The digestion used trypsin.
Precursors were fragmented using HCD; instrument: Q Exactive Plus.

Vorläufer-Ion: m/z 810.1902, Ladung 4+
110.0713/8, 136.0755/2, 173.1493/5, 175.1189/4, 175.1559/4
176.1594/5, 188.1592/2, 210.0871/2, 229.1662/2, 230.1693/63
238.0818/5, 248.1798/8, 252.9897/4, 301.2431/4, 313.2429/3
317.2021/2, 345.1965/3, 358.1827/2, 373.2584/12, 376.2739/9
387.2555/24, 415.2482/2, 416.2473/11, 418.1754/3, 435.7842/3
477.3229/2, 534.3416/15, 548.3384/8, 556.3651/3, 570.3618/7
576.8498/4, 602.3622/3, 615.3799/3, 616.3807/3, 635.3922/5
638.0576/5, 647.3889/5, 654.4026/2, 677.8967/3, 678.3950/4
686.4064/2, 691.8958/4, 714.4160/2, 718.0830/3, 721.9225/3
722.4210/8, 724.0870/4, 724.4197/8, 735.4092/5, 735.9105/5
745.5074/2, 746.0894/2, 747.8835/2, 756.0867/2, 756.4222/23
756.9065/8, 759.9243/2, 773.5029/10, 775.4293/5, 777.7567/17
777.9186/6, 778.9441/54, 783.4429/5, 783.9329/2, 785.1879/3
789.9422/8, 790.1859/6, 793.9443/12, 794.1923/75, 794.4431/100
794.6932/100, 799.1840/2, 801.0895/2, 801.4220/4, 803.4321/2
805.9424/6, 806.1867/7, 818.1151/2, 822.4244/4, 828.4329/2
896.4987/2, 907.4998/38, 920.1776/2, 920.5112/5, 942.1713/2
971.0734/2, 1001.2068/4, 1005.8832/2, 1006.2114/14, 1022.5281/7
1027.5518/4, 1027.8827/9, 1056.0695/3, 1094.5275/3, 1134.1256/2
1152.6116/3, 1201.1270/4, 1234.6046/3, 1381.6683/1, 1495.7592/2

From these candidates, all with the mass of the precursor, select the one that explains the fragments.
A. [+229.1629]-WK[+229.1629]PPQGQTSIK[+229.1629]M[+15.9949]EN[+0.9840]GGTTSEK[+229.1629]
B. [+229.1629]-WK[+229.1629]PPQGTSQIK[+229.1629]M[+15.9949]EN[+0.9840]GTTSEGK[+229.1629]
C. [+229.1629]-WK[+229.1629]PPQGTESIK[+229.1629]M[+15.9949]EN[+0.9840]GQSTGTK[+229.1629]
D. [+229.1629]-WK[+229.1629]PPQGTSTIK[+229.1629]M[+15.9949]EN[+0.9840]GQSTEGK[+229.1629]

Candidate C.

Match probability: 0.98
Peak identities:
- intact tag, 230.17
- y1, 376.27
- b2++, 387.26
- b1, 416.25
- b3++, 435.78
- y2, 477.32
- y3, 534.34
- b5++, 548.34
- b6++, 576.85
- y4, 635.39
- b11+++, 647.39
- b8++, 691.90
- y5, 722.42
- b9++, 735.41
- b9++ iso1, 735.91
- a2, 745.51
- b2, 773.50
- b14+++, 777.76
- b10-NH3++, 783.44
- prec-CH4SO++++, 794.19
- prec-CH4SO++++ iso1, 794.44
- prec-CH4SO++++ iso2, 794.69
- prec-NH3++++, 805.94
- prec-NH3++++ iso1, 806.19
- y19+++, 822.42
- y11++, 828.43
- y7, 907.50
- y8, 1022.53
- y10-CH4SO, 1234.60